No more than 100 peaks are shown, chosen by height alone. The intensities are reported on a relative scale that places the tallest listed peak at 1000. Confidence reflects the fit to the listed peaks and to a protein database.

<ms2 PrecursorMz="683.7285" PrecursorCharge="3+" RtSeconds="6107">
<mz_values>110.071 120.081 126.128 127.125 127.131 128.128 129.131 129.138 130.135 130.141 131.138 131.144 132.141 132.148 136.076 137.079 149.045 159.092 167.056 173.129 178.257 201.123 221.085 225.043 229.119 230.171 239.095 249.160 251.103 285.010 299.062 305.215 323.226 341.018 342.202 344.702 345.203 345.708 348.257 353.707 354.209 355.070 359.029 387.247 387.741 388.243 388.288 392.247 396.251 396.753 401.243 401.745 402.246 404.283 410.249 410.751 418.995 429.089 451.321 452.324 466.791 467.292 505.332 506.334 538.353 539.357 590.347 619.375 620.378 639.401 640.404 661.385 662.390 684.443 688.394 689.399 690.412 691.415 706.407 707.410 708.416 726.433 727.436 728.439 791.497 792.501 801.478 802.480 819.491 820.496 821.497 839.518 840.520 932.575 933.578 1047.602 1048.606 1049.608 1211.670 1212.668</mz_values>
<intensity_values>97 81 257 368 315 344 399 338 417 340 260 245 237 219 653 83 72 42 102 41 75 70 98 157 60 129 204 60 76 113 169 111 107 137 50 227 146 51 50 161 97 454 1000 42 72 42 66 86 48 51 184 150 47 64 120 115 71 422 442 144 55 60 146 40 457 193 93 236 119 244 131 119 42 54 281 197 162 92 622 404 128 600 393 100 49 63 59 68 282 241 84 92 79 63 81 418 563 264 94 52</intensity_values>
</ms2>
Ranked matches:
#1 (tmtpro)-SINSILDYISTSK(tmtpro) (0.99)
Modified residues: a TMTpro tag on the N-terminus and a TMTpro tag on K13; Precursor mass error: -0.7 ppm; Share of listed intensity explained: 60%; Bonds covered: 12 of 12; From protein: COP9 signalosome complex subunit 2 (Cops2, P61202); Residues: 111-123; Residues the ladder does not order: none
Assigned peaks:
136.076 → imm. Y
706.407 → b4+
726.433 → y4+
538.353 → y2+
451.321 → y1+
1047.602 → b7+
130.135 → reporter ion
707.410 → b4+ M+1
129.131 → reporter ion
727.436 → y4+ M+1
127.125 → reporter ion
128.128 → reporter ion
130.141 → reporter ion
129.138 → reporter ion
127.131 → reporter ion
819.491 → b5+
688.394 → b4-H2O+
131.138 → reporter ion
126.128 → reporter ion
131.144 → reporter ion
639.401 → y3+
820.496 → b5+ M+1
132.141 → reporter ion
619.375 → b3+
132.148 → reporter ion
689.399 → b4-H2O+ M+1
539.357 → y2+ M+1
505.332 → b2+
452.324 → y1+ M+1
640.404 → y3+ M+1
708.416 → b4+ M+2
620.378 → b3+ M+1
305.215 → whole tag
728.439 → y4+ M+2
839.518 → y5+
392.247 → b1+
821.497 → b5+ M+2
137.079 → imm. Y M+1
840.520 → y5+ M+1
932.575 → b6+
801.478 → b5-H2O+
342.202 → internal ILD
791.497 → a5+
506.334 → b2+ M+1

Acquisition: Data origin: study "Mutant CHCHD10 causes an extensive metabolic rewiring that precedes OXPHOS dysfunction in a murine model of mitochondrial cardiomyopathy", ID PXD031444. Source organism: Mus musculus. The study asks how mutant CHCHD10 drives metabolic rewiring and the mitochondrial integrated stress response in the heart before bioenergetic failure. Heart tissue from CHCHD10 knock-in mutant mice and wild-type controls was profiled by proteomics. Experimental condition: material: heart. Proteolysis: trypsin. Run on Orbitrap Fusion Lumos, fragmented with HCD.